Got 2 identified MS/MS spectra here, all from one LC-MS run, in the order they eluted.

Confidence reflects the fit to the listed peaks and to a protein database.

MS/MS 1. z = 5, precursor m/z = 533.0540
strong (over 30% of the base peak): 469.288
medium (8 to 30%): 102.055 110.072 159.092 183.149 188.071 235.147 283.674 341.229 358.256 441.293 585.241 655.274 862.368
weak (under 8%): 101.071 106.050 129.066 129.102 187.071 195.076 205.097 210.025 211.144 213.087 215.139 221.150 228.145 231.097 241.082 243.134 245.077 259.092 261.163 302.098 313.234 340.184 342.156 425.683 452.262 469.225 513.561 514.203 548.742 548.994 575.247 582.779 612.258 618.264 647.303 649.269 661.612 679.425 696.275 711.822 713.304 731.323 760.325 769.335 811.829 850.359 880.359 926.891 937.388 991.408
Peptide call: RALQPLEEGEDEEKVSHQAGDHW as its M+1 isotope
ID confidence: 0.99
Also possible: n/a
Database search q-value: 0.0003
Identified fragments:
y1 205.097
y2 342.156
y4 514.203
y5 585.241
y6 713.304
y7 850.359
y7(2+) 425.683
y8 937.388
y10(2+) 582.779
y11(2+) 647.303
y12(2+) 711.822
y13(2+) 769.335
y15(2+) 862.368
y15(3+) 575.247
y16(2+) 926.891
y16(3+) 618.264
y17(2+) 991.408
y19(3+) 731.323
b2 228.145
b3 341.229
b4 469.288
b4(2+) 235.147
b5(2+) 283.674
b6 679.425
y6-NH3 696.275
y13-H2O(2+) 760.325
b4-NH3 452.262
a3 313.234
a4 441.293
internal AG 129.066
internal PL-CO 183.149
internal EG 187.071
internal PL 211.144
internal LE-CO 215.139
internal EE-CO 231.097
internal EE-H2O 241.082
internal LE 243.134
internal ED 245.077
internal EE 259.092
internal GED 302.098
internal PLE 340.184
imm. Q 101.071
imm. E 102.055
imm. H 110.072
imm. W 159.092

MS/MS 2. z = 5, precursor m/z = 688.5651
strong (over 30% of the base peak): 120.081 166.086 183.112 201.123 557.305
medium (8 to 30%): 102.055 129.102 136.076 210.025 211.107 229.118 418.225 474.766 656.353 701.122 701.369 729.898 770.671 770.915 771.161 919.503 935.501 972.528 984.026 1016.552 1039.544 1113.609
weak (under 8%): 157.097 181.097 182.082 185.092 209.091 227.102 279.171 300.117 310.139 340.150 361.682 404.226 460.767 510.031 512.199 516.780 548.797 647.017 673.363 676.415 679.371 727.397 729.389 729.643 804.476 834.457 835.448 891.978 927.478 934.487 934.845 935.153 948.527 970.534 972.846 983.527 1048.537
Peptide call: EVEPSDTIENVKAKIQDKEGIPPDQQRLIF as its M+2 isotope
ID confidence: 0.85
Also possible: n/a
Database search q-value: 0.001
Identified fragments:
y1 166.086
y2 279.171
y5 676.415
y6 804.476
y7 919.503
y8 1016.552
y9 1113.609
y9(2+) 557.305
b2 229.118
y9-NH3(2+) 548.797
b2-H2O 211.107
b3-H2O 340.150
a1 102.055
a2 201.123
internal PS-CO 157.097
internal PS 185.092
internal EP-H2O 209.091
internal EP 227.102
internal PSD 300.117
internal PPD 310.139
imm. F 120.081

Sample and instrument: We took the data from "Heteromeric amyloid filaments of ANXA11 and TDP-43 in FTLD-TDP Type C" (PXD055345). Material from Homo sapiens was analysed. The sample: material: prefrontal cortex, sarkosyl-insoluble filament extract; clinical group: FTLD-TDP type C; extract: sarkosyl-insoluble, chymotrypsin digest; fraction: 1. The proteins had been digested by chymotrypsin. MS2 spectra: HCD, acquired on Q Exactive Plus.